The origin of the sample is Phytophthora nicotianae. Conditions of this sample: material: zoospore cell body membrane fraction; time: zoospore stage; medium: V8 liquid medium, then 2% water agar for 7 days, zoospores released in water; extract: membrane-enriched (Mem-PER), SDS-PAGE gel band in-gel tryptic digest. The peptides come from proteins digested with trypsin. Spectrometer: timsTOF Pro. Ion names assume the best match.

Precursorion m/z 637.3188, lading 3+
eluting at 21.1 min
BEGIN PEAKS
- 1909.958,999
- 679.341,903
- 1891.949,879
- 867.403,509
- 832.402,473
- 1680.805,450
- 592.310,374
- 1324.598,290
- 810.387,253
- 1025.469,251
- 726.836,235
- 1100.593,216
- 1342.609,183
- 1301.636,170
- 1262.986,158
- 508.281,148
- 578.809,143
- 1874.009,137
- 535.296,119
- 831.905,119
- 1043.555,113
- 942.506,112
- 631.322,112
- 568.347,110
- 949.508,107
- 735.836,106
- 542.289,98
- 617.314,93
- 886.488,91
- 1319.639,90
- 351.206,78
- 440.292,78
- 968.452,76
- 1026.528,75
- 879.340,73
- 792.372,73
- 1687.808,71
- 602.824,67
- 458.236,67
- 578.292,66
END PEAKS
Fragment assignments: y3 = 351.206, b4 = 440.292, y5 = 535.296, b5 = 568.347, y6 = 592.310, prec-H2O^3 = 631.322, y7 = 679.341, y15-H2O^2 = 726.836, y15^2 = 735.836, y16^2 = 792.372, y8 = 810.387, y17-H2O^2 = 831.905, y17-NH3^2 = 832.402, y9 = 867.403, b9 = 942.506, y10 = 968.452, y11 = 1025.469, b10-NH3 = 1026.528, b10 = 1043.555, b13-NH3 = 1301.636, y14-H2O = 1324.598, y14 = 1342.609, y17 = 1680.805, prec = 1909.958
Peptide matches: {"TKPIQGPYGTGMSGPSFGK": 0.99}
Modified residues: none
Elemental formula: C85H132N22O26S
Calculated mass: 1908.9404 Da
Error: -3.0 ppm
Explained intensity: 71%
Backbone bonds with an ion: 12 of 18
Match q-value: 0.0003
Precursor neutral mass: 1908.935 Da
Stretches of unproven order: T1-K2, G6-Y8, P15-S16, F17-K19